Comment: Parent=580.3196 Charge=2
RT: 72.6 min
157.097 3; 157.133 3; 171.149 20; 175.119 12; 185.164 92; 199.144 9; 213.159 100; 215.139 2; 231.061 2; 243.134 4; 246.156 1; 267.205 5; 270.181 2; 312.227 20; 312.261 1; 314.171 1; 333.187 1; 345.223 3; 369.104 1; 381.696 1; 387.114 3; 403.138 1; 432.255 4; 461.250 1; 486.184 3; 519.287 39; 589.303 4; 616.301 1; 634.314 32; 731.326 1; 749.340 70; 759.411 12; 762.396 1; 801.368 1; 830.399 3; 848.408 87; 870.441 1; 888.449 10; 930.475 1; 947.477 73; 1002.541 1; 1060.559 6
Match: VLVVDDSSVAR
Confidence in the match: 0.99
Other contenders: -
Elemental formula: C49H86N14O18
Mass error: +0.2 ppm
Bonds covered: 10 of 10
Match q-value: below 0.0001
Protein match: Probable chemotaxis protein (PA3349, Q9HYP7)
Protein positions: 181-191
Neutral mass: 1158.625 Da
Matched peaks: int. VV-CO 171.149, y1 175.119, a2 185.164, int. VV 199.144, b2 213.159, int. DD 231.061, y2 246.156, b3 312.227, int. VVD 314.171, y3 345.223, y4 432.255, y5 519.287, y6-H2O 616.301, y6 634.314, y7-H2O 731.326, y7 749.340, y8-H2O 830.399, y8 848.408, y9 947.477, y10 1060.559

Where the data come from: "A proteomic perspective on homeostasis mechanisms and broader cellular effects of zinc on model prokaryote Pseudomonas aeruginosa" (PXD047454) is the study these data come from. The specimen is from Pseudomonas aeruginosa PAO1. Conditions of this sample: material: cells; medium: M9 minimal medium; time: 16 h (mid-log phase). The digesting enzyme was trypsin. The peptides were measured on Q Exactive.